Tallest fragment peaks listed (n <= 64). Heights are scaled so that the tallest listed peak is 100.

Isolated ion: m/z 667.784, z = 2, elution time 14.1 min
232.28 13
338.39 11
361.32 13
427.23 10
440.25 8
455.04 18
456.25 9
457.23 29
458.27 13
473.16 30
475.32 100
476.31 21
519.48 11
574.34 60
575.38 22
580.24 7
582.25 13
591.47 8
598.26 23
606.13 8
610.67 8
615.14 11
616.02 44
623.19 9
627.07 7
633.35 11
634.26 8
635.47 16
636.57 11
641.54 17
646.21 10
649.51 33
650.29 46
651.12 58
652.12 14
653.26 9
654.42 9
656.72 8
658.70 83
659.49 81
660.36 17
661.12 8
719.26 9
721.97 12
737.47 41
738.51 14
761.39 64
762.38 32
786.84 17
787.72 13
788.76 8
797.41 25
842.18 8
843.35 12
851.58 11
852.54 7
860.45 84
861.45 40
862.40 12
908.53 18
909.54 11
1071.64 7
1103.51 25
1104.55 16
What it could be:
1. [Gln->pyro-Glu]-QGEEGNYVNEGR - near certain
Molecular formula: C54H79N17O23
Intensity explained: 53%
Bond coverage: 8 of 11
Observed mass: 1333.553 Da
Stretches of unproven order: Q1-E3, G11-R12
Fragment ions: 232.28 [y2]; 361.32 [y3]; 427.23 [b4]; 455.04 [y8 2+]; 475.32 [y4]; 476.31 [y4 iso1]; 519.48 [y9 2+]; 574.34 [y5]; 575.38 [y5 iso1]; 580.24 [b6-H2O]; 598.26 [b6]; 658.70 [p-H2O 2+]; 737.47 [y6]; 738.51 [y6 iso1]; 761.39 [b7]; 762.38 [b7 iso1]; 843.35 [b8-NH3]; 851.58 [y7]; 852.54 [y7 iso1]; 860.45 [b8]; 861.45 [b8 iso1]; 908.53 [y8]; 909.54 [y8 iso1]; 1103.51 [b10]; 1104.55 [b10 iso1]

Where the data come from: Sample: Leishmania infantum. The sample: material: promastigote cells; genotype: 3xmyc-mCherry::CUL1 tagged; treatment: anti-myc pull-down, bait CUL1; extract: anti-myc immunoprecipitate, on-bead tryptic digest. Digestion: trypsin. Instrument: LTQ Orbitrap Velos, CID. Fragment masses are of low resolution, good to about 0.5 m/z.